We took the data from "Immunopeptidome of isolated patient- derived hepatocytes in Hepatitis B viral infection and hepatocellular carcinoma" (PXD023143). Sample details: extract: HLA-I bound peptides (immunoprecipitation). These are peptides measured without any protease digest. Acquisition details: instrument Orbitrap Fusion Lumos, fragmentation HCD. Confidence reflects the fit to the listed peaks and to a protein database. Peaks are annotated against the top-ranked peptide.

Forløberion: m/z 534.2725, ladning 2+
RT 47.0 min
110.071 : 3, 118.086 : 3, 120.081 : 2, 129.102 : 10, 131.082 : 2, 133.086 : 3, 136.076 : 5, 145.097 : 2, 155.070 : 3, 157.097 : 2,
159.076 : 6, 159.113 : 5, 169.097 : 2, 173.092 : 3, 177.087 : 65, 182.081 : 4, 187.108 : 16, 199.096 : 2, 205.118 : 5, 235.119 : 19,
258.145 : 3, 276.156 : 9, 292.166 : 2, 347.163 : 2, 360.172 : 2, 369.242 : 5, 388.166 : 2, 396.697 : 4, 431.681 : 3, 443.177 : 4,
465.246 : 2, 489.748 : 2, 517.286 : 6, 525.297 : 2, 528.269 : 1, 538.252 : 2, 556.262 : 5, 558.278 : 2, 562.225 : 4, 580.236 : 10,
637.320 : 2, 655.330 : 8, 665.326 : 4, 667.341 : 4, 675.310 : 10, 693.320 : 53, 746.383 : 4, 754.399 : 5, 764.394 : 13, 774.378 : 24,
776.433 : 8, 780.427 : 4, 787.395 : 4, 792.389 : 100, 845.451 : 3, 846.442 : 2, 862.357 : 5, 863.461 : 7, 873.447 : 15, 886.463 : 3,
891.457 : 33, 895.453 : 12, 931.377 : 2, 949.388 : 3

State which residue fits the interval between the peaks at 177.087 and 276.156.
Measured gap 99.069 versus residue mass 99.068: a match to valine (V).

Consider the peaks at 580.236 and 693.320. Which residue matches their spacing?
The residue matching the gap of 113.084 is leucine or isoleucine (L/I), residue mass 113.084.

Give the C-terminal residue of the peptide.
Alanine, written A.

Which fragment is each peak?
| m/z | ion |
|---|---|
| 177.087 | y2 +SA |
| 276.156 | y3 +V |
| 235.119 | b2 +HP |
| 580.236 | b5 +TED |
| 693.320 | b6 +L |
| 347.163 | b6²⁺ |
| 792.389 | b7 +V |
| 396.697 | b7²⁺ |
| 891.457 | b8 +V |
| 489.748 | b9²⁺ +S |
| 159.076 | y2-H2O |
| 258.145 | y3-H2O |
| 562.225 | b5-H2O |
| 675.310 | b6-H2O |
| 774.378 | b7-H2O |
| 873.447 | b8-H2O |
| 665.326 | a6 |
| 764.394 | a7 |
| 863.461 | a8 |
| 159.113 | int. VS-CO |
| 169.097 | int. VS-H2O |
| 187.108 | int. VS |
| 443.177 | int. PTED |
| 556.262 | int. PTEDL |
| 655.330 | int. PTEDLV |
| 110.071 | imm. H |

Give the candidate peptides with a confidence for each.
HPTEDLVVSA [99%]